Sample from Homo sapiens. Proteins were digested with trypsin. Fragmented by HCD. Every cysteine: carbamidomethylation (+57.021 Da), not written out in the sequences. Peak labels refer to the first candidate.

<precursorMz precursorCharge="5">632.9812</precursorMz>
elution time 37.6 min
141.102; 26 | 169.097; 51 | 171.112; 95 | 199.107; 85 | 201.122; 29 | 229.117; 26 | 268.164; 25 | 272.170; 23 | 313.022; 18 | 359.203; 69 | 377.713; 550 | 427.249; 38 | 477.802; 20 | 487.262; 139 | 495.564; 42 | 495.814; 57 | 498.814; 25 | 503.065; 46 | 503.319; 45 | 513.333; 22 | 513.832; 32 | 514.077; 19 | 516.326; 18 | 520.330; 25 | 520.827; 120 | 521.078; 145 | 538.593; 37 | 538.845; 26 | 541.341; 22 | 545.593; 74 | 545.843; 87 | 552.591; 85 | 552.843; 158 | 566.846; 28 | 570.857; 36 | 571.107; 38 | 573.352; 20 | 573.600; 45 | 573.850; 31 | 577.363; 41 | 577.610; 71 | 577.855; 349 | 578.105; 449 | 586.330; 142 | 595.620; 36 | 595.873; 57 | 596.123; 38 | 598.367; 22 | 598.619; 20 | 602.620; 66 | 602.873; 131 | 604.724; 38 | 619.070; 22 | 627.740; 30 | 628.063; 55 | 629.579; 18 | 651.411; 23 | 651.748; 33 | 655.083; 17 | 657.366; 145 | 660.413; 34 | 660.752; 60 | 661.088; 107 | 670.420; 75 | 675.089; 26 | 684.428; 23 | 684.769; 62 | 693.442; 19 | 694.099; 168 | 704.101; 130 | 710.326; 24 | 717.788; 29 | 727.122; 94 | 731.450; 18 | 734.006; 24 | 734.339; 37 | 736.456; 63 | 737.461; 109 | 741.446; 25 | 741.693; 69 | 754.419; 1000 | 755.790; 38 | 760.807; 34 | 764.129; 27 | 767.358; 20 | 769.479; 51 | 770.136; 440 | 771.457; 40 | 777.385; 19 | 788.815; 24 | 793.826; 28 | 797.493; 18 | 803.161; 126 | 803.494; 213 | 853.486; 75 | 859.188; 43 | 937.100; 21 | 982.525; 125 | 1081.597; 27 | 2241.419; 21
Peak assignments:
272.170: y2
359.203: y3
487.262: y4
586.330: y5
657.366: y6
853.486: y8
427.249: y8^2
982.525: y9
1081.597: y10
199.107: b2
754.419: b8
377.713: b8^2
670.420: b19^3
694.099: b20^3
727.122: b21^3
770.136: b22^3
803.161: b23^3
859.188: b25^3
171.112: a2
629.579: precursor-17^5
141.102: int(PA-28)
169.097: int(PA)
201.122: int(VE-28)
229.117: int(VE)
268.164: int(VPA)
803.494: b23^3 13C
Interpretation: TPSAAAVRKPIVLKRIVAHAVEVPAVQSPR, probability 90%
Formula: C142H246N44O37
Calculated mass: 3159.8721 Da
Precursor error: -0.8 ppm
Intensity explained: 49%
Backbone bonds with an ion: 12 of 29
From protein: Sororin (CDCA5, Q96FF9)
Order taken from the database: T1-P2, S3-R8, K9-H19, P29-R30